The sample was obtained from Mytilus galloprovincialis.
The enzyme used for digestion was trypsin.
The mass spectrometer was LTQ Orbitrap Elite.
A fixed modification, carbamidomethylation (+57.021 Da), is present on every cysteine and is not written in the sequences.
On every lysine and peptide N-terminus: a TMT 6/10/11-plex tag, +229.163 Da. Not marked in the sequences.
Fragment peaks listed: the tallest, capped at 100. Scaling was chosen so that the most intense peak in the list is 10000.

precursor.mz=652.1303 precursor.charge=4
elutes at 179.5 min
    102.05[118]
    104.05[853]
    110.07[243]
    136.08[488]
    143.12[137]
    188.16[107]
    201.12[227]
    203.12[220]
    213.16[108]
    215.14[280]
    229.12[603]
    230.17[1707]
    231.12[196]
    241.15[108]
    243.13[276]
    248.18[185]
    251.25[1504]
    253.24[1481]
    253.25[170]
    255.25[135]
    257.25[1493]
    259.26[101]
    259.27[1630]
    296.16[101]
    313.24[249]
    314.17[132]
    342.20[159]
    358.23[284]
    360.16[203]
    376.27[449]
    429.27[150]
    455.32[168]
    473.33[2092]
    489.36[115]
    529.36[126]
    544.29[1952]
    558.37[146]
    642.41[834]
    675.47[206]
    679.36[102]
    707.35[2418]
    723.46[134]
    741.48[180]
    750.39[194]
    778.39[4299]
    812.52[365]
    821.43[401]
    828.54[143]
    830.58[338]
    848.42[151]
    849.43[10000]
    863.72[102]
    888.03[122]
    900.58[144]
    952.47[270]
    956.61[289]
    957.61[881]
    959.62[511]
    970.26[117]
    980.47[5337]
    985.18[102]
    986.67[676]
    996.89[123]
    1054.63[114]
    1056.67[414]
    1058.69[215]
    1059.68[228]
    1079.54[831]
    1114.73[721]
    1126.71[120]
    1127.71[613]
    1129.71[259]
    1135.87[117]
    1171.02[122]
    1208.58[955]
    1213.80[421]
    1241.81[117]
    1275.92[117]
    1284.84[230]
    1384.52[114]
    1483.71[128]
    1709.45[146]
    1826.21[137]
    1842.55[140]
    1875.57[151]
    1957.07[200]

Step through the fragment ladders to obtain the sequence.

The precursor appears at m/z 652.1303 with charge 4+; its neutral mass is 2604.492 Da.

y series (read from the C-terminus; start 19.018, water plus a proton):
y1 376.27: +357.25 = K(+229.16)
y2 473.33: +97.06 = P
y3 830.58: +357.25 = K(+229.16)
y(n) 986.67: +156.09 = perhaps R, or G + V (order unknown)
y(n) 1114.73: +128.06 = perhaps Q, or A + G (order unknown)
y(n) 1213.80: +99.07 = V
y(n) 1284.84: +71.04 = A
Whole peptide (MH+) minus the last y ion: 1320.66 = a stretch that the mass alone does not identify

b series, N-terminal residue first, counted from a proton (1.007):
b1 358.23: +357.22 = Q with the terminal +229.16
b2 429.27: +71.04 = A
b3 544.29: +115.02 = D
b4 707.35: +163.06 = Y
b5 778.39: +71.04 = A
b6 849.43: +71.04 = A
b7 980.47: +131.04 = M
b8 1079.54: +99.07 = V
b9 1208.58: +129.04 = E

Between the cleavages of b 1208.58 and y 1284.84, by the precursor mass: 113.09 = L/I

These singly charged ions give only part of the sequence: QADYAAMVELAV<128.06><156.09>KPK. L is written for L/I.

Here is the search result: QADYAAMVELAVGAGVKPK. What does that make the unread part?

128.06 = GA (calculated 128.059)
156.09 = GV (calculated 156.090)
Whole peptide: calculated 2604.492 Da, measured 2604.492.

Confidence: 99%
What each peak is: 376.27 y1, 473.33 y2, 830.58 y3, 986.67 y5, 529.36 y6^2, 1114.73 y7, 1213.80 y8, 1284.84 y9, 358.23 b1, 429.27 b2, 544.29 b3, 707.35 b4, 778.39 b5, 849.43 b6, 980.47 b7, 1079.54 b8, 1208.58 b9, 455.32 y2-H2O, 679.36 a4, 750.39 a5, 821.43 a6, 952.47 a7, 201.12 internal VE-CO, 203.12 internal MV-CO, 215.14 internal EL-CO, 229.12 internal VE, 231.12 internal MV, 243.13 internal EL, 296.16 internal ELA-H2O, 314.17 internal ELA, 342.20 internal VEL, 360.16 internal MVE, 102.05 imm. E, 104.05 imm. M, 136.08 imm. Y, 230.17 whole tag